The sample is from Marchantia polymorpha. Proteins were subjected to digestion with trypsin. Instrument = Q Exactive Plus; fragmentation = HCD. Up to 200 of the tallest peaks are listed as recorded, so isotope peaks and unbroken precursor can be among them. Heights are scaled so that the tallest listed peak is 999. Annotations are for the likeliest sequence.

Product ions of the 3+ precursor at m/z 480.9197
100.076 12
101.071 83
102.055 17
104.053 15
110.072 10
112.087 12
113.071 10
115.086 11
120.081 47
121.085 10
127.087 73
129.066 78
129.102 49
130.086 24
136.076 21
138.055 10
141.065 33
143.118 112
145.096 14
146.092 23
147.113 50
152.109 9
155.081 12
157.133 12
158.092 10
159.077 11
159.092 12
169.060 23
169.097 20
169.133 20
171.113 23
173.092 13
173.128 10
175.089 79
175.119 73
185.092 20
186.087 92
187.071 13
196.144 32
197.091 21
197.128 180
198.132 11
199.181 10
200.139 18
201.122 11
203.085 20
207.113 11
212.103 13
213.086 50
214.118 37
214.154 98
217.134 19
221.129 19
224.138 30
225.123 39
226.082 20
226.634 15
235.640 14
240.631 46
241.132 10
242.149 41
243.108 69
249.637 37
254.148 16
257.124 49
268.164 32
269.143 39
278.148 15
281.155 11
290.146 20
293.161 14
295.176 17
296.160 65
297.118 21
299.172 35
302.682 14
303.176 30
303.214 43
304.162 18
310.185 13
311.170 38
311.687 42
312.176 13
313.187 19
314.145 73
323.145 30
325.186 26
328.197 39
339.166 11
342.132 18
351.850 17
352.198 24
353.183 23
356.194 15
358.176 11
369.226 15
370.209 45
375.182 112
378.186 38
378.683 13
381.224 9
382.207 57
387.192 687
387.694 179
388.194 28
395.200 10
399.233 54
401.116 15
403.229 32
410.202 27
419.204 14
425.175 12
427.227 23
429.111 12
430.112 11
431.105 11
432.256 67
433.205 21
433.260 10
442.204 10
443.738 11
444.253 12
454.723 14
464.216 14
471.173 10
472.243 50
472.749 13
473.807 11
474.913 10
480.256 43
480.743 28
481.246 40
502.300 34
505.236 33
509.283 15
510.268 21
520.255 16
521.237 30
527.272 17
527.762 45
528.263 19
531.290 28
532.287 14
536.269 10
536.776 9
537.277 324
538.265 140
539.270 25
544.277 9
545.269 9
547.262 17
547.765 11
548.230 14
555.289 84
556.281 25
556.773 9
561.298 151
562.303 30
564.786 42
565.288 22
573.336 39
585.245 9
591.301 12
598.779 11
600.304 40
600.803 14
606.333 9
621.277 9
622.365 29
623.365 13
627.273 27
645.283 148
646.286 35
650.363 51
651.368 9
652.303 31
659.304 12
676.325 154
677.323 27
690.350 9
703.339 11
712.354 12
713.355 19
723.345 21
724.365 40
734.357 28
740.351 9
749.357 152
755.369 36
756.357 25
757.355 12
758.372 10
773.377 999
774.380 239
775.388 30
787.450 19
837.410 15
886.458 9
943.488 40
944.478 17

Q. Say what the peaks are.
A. y1 +K = 147.11, y2 +R = 303.21, y2++ = 152.11, y3 +E = 432.26, y4 +E = 561.30, y4++ = 281.16, y5 +D = 676.33, y6 +P = 773.38, y6++ = 387.19, y7 +I = 886.46, y7++ = 443.74, y8 +G = 943.49, y8++ = 472.24, y10++ +GQ = 564.79, y11++ +A = 600.30, b2 +QL = 242.15, b3 +A = 313.19, b4 +G = 370.21, b6 +QG = 555.29, y1-H2O = 129.10, y1-NH3 = 130.09, y4-NH3 = 544.28, y5-NH3 = 659.30, y6-H2O = 755.37, y6-NH3 = 756.36, y6-H2O++ = 378.19, y9-H2O++ = 527.27, y9-NH3++ = 527.76, y11-H2O++ = 591.30, b2-H2O = 224.14, b2-NH3 = 225.12, b3-H2O = 295.18, b3-NH3 = 296.16, b4-H2O = 352.20, b4-NH3 = 353.18, b6-H2O = 537.28, b6-NH3 = 538.27, b7-H2O = 650.36, a1 = 101.07, a2 = 214.15, precursor-H2O+++ = 474.91, internal AG = 129.07, internal GI-CO = 143.12, internal GQ-CO = 158.09, internal GI = 171.11, internal PD-CO = 185.09, internal GQ = 186.09, internal PD = 213.09, internal GQG = 243.11, internal AGQ = 257.12, internal GIP = 268.16, internal QGI = 299.17, internal AGQG = 314.15, internal PDE = 342.13, internal GQGI = 356.19, internal PDEE = 471.17, internal PDEER = 627.27, imm E = 102.06, imm R-NH3 = 112.09, y6++ isotope = 387.69, y6++ 2nd isotope = 388.19, y3 isotope = 433.26, y8++ isotope = 472.75, y9-NH3++ isotope = 528.26, b6-NH3 isotope = 539.27, y4 isotope = 562.30, y10++ isotope = 565.29, y11++ isotope = 600.80, b7-H2O isotope = 651.37, y5 isotope = 677.32, y6-NH3 isotope = 757.36, y6 isotope = 774.38, y6 2nd isotope = 775.39

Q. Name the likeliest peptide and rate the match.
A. QLAGQGIPDEERK 99%

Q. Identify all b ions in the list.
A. b2, b3, b4 and b6.

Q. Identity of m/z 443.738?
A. Assignment for m/z 443.738: y7++, i.e. the last 7 residues (IPDEERK), charge 2+.